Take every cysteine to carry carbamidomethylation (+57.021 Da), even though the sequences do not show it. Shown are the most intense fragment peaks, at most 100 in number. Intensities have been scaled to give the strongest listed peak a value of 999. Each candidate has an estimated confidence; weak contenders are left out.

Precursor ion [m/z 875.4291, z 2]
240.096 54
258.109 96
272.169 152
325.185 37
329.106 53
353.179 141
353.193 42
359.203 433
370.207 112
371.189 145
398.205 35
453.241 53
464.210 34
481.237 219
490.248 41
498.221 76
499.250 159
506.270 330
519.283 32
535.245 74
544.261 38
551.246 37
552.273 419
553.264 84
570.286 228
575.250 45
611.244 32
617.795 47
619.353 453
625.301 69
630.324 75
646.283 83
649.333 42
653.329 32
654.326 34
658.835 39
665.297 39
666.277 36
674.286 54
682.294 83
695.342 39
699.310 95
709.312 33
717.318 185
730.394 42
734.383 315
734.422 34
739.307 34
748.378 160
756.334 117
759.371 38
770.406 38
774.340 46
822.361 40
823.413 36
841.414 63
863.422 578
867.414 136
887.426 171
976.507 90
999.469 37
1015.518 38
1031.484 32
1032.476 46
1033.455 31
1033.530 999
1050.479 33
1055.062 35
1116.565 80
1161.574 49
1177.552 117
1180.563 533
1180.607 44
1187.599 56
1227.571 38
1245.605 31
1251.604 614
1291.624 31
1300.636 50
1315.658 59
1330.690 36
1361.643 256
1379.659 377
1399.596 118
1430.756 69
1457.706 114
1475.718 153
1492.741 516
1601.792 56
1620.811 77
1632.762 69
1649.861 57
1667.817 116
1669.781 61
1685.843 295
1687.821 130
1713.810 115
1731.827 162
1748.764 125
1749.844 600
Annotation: 240.096 -> b2-H2O; 258.109 -> b2; 272.169 -> y2; 353.179 -> b3-H2O; 359.203 -> y3; 370.207 -> QLQ internal; 371.189 -> b3; 481.237 -> b4-H2O; 499.250 -> b4; 506.270 -> y4; 552.273 -> b5-H2O; 553.264 -> b5-NH3; 570.286 -> b5; 617.795 -> y11-NH3++; 619.353 -> y5; 699.310 -> b6-H2O; 717.318 -> b6; 734.383 -> y6; 756.334 -> b7-H2O; 774.340 -> b7; 863.422 -> y7; 887.426 -> b8; 976.507 -> y8; 1015.518 -> y9-H2O; 1033.530 -> y9; 1116.565 -> y10-CH4SO; 1180.563 -> y10; 1187.599 -> y11-CH4SO; 1251.604 -> y11; 1315.658 -> y12-CH4SO; 1361.643 -> y12-H2O; 1379.659 -> y12; 1475.718 -> y13-NH3; 1492.741 -> y13; 1620.811 -> y14; 1749.844 -> parent
Interpretation: EQLQAM(+15.99)GLEDLFSPR
Est. probability: 50%
Not ruled out: EQLQAM(+15.99)GLEDIFSPR [50%]

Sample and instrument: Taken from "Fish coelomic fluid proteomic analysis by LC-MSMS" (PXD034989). Protein cleavage by trypsin. The experiment used timsTOF Pro as its mass spectrometer.